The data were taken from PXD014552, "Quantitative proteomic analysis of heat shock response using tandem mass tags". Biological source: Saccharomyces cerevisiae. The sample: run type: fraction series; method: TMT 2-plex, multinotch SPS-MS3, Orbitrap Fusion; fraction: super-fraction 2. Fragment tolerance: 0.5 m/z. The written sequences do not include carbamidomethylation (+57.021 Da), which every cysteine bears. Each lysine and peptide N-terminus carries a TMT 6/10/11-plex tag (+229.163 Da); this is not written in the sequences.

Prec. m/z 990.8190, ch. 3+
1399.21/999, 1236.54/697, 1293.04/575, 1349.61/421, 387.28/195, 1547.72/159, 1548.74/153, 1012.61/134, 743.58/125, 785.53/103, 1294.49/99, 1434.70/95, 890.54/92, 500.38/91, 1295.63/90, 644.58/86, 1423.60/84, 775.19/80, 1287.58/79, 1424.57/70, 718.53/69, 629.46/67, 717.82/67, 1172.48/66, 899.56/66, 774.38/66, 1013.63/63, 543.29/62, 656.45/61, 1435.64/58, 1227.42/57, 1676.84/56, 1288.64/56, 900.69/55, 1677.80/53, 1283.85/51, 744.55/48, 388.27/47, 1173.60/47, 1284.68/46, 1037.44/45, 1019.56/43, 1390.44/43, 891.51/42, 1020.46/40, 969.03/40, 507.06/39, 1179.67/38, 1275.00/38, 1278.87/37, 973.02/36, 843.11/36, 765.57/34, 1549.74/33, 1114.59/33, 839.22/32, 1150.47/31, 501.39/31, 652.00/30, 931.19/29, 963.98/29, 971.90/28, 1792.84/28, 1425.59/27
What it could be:
- ELALENLCDFIEDCEFNEILVR	99%
Mods: only the fixed ones
Elemental formula: C127[13C]4H205N30[15N]O43S2
Calculated monoisotopic mass: 2969.4354 Da
Mass error: -0.1 ppm
Cleavages seen: 18 of 21
Organism: Saccharomyces cerevisiae
Neutral mass: 2969.435 Da
Stretches of unproven order: E1-A3, V21-R22
Labelled peaks: [(387.28, "y3"), (388.27, "y3 isotope"), (500.38, "y4"), (501.39, "y4 isotope"), (543.29, "b3"), (629.46, "y5"), (644.58, "b9++"), (656.45, "b4"), (743.58, "y6"), (744.55, "y6 isotope"), (765.57, "b11-H2O++"), (774.38, "b11++"), (785.53, "b5"), (839.22, "b12++"), (890.54, "y7"), (891.51, "y7 isotope"), (899.56, "b6"), (1012.61, "b7"), (1013.63, "b7 isotope"), (1019.56, "y8"), (1114.59, "b16++"), (1172.48, "b8"), (1173.60, "b8 isotope"), (1179.67, "y9"), (1236.54, "b18++"), (1287.58, "b9"), (1288.64, "b9 isotope"), (1293.04, "b19++"), (1294.49, "y10"), (1295.63, "y10 isotope"), (1349.61, "b20++"), (1423.60, "y11"), (1424.57, "y11 isotope"), (1434.70, "b10"), (1435.64, "b10 isotope"), (1547.72, "b11"), (1548.74, "b11 isotope"), (1676.84, "b12"), (1677.80, "b12 isotope")]